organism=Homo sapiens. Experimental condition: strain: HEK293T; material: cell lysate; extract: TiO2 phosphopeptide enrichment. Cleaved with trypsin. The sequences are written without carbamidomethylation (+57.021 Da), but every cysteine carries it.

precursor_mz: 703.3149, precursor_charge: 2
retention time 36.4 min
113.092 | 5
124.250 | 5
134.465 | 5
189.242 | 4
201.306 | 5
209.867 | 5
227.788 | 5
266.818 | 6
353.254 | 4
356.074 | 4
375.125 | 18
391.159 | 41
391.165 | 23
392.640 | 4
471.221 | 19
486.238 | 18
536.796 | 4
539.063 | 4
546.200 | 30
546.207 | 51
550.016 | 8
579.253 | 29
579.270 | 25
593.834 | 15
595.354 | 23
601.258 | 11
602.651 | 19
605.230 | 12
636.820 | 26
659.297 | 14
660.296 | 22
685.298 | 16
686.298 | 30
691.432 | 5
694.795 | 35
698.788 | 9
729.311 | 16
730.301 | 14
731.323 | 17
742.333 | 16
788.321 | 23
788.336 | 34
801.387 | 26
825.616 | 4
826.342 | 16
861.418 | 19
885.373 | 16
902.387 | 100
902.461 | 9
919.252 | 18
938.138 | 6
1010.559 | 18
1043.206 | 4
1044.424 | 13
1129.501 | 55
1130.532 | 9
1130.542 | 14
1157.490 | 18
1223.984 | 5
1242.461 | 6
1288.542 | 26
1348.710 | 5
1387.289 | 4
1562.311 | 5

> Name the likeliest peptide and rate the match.
EFNLNELY(ph)QR, 0.99

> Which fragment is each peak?
546.207 [y3]; 659.297 [y4]; 788.336 [y5]; 902.387 [y6]; 1129.501 [y8]; 391.159 [b3]; 486.238 [b4-18]; 601.258 [b5-17]; 729.311 [b6-18]; 730.301 [b6-17]; 694.795 [precursor-17^2+]; 471.221 [internal NLNE]

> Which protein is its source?
Thioredoxin-related transmembrane protein 2 (TMX2, Q9Y320), residues 254 to 263.

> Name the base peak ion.
The identity of the m/z 902.387 peak is y6: the last 6 residues (NELYQR), charge 1+.